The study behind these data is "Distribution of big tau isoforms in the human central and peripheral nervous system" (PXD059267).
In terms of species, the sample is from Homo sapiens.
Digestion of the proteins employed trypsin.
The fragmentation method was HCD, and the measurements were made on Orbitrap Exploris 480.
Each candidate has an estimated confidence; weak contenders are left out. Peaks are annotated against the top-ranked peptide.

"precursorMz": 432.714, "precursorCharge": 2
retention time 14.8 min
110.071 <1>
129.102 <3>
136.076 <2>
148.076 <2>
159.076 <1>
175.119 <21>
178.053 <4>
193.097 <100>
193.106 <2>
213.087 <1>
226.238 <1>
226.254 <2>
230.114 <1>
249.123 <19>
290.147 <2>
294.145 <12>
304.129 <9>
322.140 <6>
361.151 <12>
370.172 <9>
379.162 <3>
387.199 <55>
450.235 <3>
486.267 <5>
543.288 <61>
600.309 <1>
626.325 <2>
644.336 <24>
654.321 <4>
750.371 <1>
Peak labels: {"Y immonium": 136.076, "internal TG": 159.076, "y(1)": 175.119, "a(1)": 193.097, "internal PD": 213.087, "y(2)": 290.147, "a(2)": 294.145, "b(2)-H2O": 304.129, "b(2)": 322.140, "b(3)-H2O": 361.151, "y(3)-NH3": 370.172, "b(3)": 379.162, "y(3)": 387.199, "y(4)": 486.267, "y(5)": 543.288, "y(6)-H2O": 626.325, "y(6)": 644.336}
First choice: (cam)-YTGVPDR, fairly confident
PTMs: carbamidomethylation on the N-terminus; Theoretical neutral mass: 863.4137 Da; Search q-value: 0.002; Observed mass: 863.413 Da